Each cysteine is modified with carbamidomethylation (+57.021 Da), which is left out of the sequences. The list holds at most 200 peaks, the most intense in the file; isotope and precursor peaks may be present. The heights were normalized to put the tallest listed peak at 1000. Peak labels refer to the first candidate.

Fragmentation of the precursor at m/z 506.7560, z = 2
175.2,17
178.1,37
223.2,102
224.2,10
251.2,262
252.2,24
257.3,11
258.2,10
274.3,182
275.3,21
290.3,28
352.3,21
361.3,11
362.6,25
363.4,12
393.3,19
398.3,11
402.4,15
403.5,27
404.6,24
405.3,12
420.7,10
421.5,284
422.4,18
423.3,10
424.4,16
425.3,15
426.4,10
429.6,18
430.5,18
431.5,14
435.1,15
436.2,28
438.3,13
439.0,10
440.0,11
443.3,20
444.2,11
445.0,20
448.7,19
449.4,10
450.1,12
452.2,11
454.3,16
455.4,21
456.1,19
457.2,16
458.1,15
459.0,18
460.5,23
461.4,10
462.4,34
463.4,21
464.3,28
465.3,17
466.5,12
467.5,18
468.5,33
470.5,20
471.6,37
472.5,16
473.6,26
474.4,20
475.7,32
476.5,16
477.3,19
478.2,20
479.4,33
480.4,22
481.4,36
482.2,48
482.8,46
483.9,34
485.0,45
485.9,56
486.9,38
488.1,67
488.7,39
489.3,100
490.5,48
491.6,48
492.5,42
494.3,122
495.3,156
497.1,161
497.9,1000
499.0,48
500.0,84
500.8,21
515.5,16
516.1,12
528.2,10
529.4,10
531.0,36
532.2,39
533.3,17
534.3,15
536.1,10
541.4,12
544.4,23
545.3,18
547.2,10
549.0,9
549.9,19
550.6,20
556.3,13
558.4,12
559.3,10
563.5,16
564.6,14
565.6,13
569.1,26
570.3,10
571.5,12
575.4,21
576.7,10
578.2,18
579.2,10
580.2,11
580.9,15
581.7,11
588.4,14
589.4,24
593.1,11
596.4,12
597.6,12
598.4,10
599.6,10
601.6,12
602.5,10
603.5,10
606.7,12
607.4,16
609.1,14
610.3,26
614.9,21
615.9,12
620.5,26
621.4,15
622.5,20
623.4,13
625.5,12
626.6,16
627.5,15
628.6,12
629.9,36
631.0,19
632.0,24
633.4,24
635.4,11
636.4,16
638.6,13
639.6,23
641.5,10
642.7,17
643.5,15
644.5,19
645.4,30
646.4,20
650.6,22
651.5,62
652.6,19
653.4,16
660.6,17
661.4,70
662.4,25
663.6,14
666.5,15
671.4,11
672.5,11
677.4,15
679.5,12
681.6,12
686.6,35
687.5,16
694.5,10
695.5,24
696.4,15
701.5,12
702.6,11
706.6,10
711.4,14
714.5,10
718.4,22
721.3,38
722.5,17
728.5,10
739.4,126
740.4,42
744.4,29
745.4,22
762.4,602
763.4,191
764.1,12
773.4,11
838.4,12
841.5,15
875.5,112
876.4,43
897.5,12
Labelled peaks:
y2+ +VR 274.3
y4+ +EE 532.2
y5+ +E 661.4
y6+ +T 762.4
y7+ +L 875.5
b2+ +HL 251.2
b3+ +T 352.3
b4+ +E 481.4
b5+ +E 610.3
b6+ +E 739.4
y6-H2O+ 744.4
b6-H2O+ 721.3
a2+ 223.2
parent-H2O++ 497.9
y4+ M+1 533.3
y5+ M+1 662.4
b6-H2O+ M+1 722.5
b6+ M+1 740.4
y6+ M+1 763.4
y7+ M+1 876.4
Ranking: {"HLTEEEVR": "confident, 99%"}
Modified residues: none; Elemental formula: C42H69N13O16; Calculated monoisotopic mass: 1011.4985 Da; Bonds covered: 6 of 7; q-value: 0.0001; Precursor neutral mass: 1011.497 Da; Residues the ladder does not order: V7-R8

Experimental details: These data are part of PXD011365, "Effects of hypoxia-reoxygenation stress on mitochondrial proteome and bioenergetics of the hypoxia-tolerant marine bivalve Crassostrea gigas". Sample organism: Magallana gigas. Sample details: material: gill mitochondria; extract: phosphoprotein-enriched mitochondrial proteins. The digestion used trypsin. Fragments were measured at unit resolution, so match them within 0.5 m/z.